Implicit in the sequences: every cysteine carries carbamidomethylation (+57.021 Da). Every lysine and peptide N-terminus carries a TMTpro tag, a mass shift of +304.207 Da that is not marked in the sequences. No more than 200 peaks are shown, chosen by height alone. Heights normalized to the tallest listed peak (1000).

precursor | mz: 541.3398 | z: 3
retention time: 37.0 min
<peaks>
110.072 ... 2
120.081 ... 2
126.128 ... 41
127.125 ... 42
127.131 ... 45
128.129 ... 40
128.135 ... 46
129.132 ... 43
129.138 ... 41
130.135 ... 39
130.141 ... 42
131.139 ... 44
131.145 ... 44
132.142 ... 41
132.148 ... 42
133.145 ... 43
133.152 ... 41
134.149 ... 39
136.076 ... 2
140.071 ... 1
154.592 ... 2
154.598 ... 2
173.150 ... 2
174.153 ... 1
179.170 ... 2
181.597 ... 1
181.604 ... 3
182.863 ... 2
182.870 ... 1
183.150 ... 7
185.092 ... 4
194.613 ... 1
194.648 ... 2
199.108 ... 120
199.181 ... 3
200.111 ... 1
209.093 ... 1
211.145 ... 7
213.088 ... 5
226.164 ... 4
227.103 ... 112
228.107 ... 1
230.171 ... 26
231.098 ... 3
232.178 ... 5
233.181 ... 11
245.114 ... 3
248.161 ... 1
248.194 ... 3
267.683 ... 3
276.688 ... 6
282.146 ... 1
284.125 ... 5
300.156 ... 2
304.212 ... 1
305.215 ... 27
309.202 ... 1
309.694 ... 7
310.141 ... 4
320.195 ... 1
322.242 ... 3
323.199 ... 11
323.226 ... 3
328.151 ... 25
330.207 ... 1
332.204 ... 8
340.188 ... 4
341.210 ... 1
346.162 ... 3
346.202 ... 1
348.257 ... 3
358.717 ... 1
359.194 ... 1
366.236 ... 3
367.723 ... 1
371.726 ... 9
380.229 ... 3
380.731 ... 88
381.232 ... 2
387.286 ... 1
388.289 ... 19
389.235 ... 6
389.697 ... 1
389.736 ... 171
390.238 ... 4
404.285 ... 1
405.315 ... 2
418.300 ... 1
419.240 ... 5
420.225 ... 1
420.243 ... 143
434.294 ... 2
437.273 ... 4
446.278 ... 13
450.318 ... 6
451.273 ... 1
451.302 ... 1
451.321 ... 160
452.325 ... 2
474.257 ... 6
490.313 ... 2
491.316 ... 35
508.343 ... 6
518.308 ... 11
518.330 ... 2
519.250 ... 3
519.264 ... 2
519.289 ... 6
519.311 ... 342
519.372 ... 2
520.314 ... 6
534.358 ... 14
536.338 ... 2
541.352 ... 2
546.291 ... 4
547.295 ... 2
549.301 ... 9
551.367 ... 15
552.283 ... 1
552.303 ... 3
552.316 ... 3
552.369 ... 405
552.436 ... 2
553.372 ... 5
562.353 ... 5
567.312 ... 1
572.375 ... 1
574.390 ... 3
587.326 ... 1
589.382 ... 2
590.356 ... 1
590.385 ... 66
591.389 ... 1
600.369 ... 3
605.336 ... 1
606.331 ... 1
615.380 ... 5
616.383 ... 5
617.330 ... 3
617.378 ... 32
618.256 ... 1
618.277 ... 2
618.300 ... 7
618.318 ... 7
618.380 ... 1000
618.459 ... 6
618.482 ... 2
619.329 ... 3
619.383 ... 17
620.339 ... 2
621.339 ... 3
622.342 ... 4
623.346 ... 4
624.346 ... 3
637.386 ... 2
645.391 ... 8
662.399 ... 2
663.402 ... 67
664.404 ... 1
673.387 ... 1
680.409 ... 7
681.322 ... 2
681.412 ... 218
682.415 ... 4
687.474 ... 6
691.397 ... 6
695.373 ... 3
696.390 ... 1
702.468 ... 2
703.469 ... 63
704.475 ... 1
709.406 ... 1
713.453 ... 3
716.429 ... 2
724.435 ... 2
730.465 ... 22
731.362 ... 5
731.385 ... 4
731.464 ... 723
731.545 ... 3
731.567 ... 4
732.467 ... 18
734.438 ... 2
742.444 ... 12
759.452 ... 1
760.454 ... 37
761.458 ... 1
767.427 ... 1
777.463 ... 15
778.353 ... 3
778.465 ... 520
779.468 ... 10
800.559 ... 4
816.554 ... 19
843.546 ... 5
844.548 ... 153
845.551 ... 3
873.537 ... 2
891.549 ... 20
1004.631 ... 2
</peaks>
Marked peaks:
- 618.38: b3
- 731.46: b4
- 778.47: y4
- 552.37: y2
- 519.31: b2
- 681.41: y3
- 389.74: y4++
- 451.32: y1
- 844.55: b5
- 420.24: b1
- 199.11: int(PE-CO)
- 227.10: int(PE)
- 380.73: y4-H2O++
- 663.40: y3-H2O
- 590.39: a3
- 703.47: a4
- 128.14: tag reporter
- 127.13: tag reporter
- 131.14: tag reporter
- 131.15: tag reporter
- 133.15: tag reporter
- 129.13: tag reporter
- 130.14: tag reporter
- 132.15: tag reporter
- 127.13: tag reporter
- 132.14: tag reporter
- 133.15: tag reporter
- 129.14: tag reporter
- 126.13: tag reporter
- 128.13: tag reporter
- 130.14: tag reporter
- 134.15: tag reporter
- 760.45: y4-H2O
- 491.32: a2
- 305.22: whole tag
- 328.15: int(PET)
- 891.55: y5
- 816.55: a5
- 732.47: b4 iso1
- 534.36: y2-H2O
- 446.28: y5++
- 779.47: y4 iso1
- 332.20: y3-H2O++
- 211.15: int(LP)
- 183.15: int(LP-CO)
- 276.69: y2++
- 520.31: b2 iso1
- 213.09: int(ET-H2O)
- 553.37: y2 iso1
- 310.14: int(PET-H2O)
- 226.16: y1++
- 340.19: int(LPE)
- 682.42: y3 iso1
- 390.24: y4++ iso1
- 437.27: y5-H2O++
- 600.37: b3-H2O
- 713.45: b4-H2O
- 845.55: b5 iso1
- 231.10: int(ET)
- 267.68: y2-H2O++
- 381.23: y4-H2O++ iso1
- 452.33: y1 iso1
- 873.54: y5-H2O
- 434.29: y1-NH3
- 1004.63: y6
- 341.21: y3++
- 664.40: y3-H2O iso1
- 209.09: int(PE-H2O)
- 200.11: int(PE-CO) iso1
- 591.39: a3 iso1
- 704.48: a4 iso1
- 228.11: int(PE) iso1
- 761.46: y4-H2O iso1
Top candidate: DVVILPETK
Match confidence: 0.99
Elemental formula: C62[13C]14H130N12[15N]4O21; Monoisotopic mass: 1620.9948 Da; Precursor mass error: +1.7 ppm; Share of listed intensity explained: 91%; Bond coverage: 8 of 8; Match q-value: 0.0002; Protein match: Microtubule-associated protein 4 (Map4, P27546); Organism: Mus musculus; Measured neutral mass: 1620.998 Da

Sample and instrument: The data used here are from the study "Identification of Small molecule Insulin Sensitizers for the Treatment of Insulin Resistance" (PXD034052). The sample originates from Mus musculus. The sample: multiplex: pooled TMTpro-16plex channels of mixed experimental conditions. The protease here was trypsin. Tandem mass spectra were obtained on Orbitrap Eclipse by means of HCD fragmentation.